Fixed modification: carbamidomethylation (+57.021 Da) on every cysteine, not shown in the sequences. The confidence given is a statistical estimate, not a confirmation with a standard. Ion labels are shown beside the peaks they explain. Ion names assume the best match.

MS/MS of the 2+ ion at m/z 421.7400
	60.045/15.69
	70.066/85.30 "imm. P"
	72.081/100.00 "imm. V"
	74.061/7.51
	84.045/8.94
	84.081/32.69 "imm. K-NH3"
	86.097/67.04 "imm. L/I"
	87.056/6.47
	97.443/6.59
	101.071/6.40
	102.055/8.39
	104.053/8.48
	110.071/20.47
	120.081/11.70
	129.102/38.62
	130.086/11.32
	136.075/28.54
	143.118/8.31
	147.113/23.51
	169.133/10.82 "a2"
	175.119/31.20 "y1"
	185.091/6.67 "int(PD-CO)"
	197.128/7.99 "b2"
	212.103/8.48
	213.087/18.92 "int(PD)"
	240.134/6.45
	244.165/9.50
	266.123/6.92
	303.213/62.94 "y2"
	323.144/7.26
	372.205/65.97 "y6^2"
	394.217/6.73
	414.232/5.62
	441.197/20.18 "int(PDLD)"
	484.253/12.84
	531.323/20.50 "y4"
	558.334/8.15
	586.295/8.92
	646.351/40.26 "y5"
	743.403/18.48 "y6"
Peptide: VPDLDKR
Est. probability: 99%
Modifications: none | Monoisotopic mass: 841.4658 Da | Error: -0.4 ppm | Explained intensity: 67% | Backbone bonds with an ion: 5 of 6 | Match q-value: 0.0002 | Measured neutral mass: 841.465 Da

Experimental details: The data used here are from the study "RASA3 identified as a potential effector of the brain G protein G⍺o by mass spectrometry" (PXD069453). Sample from Mus musculus. enzyme=trypsin. MS2 spectra: HCD, acquired on Q Exactive Plus.